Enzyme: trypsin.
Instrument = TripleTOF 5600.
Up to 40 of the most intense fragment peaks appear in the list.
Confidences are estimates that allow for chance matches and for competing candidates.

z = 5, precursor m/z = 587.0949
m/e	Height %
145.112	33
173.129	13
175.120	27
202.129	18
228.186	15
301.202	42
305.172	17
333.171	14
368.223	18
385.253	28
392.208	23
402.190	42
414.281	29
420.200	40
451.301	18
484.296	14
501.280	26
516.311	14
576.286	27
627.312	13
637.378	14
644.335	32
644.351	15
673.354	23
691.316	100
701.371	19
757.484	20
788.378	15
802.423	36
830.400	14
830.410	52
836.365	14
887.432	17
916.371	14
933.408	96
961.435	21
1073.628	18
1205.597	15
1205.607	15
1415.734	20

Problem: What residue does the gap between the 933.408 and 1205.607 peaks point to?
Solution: For a gap of 272.199, the match is lysine (K) with an iTRAQ 4-plex tag, with residue mass 272.197.

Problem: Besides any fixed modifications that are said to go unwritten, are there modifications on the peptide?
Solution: Yes. The peptide carries the following: an iTRAQ 4-plex tag on the N-terminus, an iTRAQ 4-plex tag on K17 and methylthio (MMTS) blocking on C21.

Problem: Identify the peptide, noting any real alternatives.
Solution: [iTRAQ4plex]-GMSVGDPVLSAEQTPIK[iTRAQ4plex]PGNC[Methylthio]MPLR, 99%

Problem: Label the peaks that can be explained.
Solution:
mz,ion
175.120,y1
202.129,b1
305.172,a2
333.171,b2
368.223,y3-NH3
385.253,y3
392.208,a3
402.190,b3-H2O
420.200,b3
576.286,b5
691.316,b6
788.378,b7
836.365,y7
887.432,b8
916.371,y8-NH3
933.408,y8
1205.607,y9
1415.734,y11